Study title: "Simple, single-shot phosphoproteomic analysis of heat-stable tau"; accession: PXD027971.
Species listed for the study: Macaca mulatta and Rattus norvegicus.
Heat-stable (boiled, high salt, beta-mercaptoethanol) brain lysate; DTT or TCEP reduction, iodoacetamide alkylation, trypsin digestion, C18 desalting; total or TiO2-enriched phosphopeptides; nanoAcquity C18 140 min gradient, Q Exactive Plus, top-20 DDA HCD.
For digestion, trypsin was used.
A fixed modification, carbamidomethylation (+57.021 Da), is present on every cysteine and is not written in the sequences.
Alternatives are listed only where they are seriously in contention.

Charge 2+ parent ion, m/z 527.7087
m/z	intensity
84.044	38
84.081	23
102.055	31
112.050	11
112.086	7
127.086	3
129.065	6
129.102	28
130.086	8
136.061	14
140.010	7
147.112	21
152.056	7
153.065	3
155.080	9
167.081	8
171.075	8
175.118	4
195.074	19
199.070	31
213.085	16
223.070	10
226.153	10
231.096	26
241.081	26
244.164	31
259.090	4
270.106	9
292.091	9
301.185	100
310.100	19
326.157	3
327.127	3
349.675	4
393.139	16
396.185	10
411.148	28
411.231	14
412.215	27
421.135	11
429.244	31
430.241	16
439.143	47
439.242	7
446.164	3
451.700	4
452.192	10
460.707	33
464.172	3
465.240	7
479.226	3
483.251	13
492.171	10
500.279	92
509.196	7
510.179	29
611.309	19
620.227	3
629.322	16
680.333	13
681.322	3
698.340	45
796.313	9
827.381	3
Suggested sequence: EEAES(+79.97)GAGPK
Posterior probability: 98%
Mods: phosphorylation on S5; Molecular formula: C39H64N11O21P; Calculated mass: 1053.4016 Da; Mass error: +1.2 ppm; Bond coverage: 5 of 9; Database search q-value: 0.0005; Species: Rattus norvegicus
Matched peaks: 147.112: y1, 244.164: y2, 301.185: y3, 429.244: y5, 796.313: y8, 259.090: b2, 129.102: y1-H2O, 130.086: y1-NH3, 226.153: y2-H2O, 412.215: y5-NH3, 698.340: y8-H3PO4, 349.675: y8-H3PO4^2, 827.381: y9-H3PO4, 241.081: b2-H2O, 102.055: a1, 231.096: a2, 84.044: Imm-E-H2O, 84.081: Imm-K-NH3